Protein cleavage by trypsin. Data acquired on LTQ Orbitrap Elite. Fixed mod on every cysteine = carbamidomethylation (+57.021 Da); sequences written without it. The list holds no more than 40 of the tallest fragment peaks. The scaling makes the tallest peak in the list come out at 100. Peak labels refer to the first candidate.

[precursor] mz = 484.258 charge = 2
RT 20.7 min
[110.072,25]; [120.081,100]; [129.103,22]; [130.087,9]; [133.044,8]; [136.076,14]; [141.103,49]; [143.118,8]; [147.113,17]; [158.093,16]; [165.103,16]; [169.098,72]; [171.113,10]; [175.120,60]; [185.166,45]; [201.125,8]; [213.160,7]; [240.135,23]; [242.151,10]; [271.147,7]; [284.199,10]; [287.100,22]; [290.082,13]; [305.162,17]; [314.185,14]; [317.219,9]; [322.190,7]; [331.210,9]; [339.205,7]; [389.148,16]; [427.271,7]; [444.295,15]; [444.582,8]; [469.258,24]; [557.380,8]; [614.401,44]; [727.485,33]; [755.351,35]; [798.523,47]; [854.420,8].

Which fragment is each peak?
120.081  immonium F
158.093  y1-NH3
175.120  y1
185.166  a2
213.160  b2
287.100  int. GND
305.162  y2-NH3
322.190  y2
469.258  y3
755.351  y6
854.420  y7

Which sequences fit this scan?
1. LVGNDFFR, probability 99%

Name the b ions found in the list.
b2.